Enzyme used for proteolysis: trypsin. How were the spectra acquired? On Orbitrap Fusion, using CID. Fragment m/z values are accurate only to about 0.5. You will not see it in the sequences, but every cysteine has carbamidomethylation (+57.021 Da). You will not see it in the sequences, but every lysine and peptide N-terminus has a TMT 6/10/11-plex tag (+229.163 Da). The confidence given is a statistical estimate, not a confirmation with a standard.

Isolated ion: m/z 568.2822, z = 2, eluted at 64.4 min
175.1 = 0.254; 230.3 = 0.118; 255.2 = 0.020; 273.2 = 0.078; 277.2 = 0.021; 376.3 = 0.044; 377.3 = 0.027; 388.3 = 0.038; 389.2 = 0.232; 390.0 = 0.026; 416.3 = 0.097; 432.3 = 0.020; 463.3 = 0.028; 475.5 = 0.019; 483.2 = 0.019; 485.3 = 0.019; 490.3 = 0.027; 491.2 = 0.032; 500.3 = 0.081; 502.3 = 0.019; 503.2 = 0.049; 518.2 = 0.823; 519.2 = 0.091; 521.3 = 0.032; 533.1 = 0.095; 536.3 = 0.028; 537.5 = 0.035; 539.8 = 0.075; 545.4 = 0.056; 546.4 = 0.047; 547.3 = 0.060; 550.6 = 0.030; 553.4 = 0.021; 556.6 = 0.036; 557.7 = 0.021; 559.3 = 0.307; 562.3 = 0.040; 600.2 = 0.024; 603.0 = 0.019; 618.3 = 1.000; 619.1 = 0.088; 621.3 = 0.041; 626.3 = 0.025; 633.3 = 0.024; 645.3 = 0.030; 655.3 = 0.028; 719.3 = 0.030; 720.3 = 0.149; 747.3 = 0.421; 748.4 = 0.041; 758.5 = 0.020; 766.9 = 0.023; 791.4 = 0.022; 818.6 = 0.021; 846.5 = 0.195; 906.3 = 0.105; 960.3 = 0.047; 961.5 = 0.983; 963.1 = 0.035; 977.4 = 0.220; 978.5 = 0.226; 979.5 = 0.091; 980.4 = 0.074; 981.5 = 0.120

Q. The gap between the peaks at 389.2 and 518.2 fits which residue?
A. A gap of 129.0 fits glutamate (E), residue mass 129.0.

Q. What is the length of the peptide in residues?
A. It has 7 residues.

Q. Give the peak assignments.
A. 175.1 = y1; 389.2 = y3; 518.2 = y4; 633.3 = y5; 720.3 = y6; 416.3 = b1; 503.2 = b2; 618.3 = b3; 747.3 = b4; 846.5 = b5; 961.5 = b6; 273.2 = y2-NH3; 500.3 = y4-H2O; 485.3 = b2-H2O; 600.2 = b3-H2O; 388.3 = a1; 559.3 = parent-H2O++; 519.2 = y4 M+1; 619.1 = b3 M+1; 748.4 = b4 M+1

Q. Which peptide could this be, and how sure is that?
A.
- WSDEVDR, confident

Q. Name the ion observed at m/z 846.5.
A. m/z 846.5 is identified as b5, representing the first 5 residues (WSDEV), charge 1+.

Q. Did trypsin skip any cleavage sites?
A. None were missed.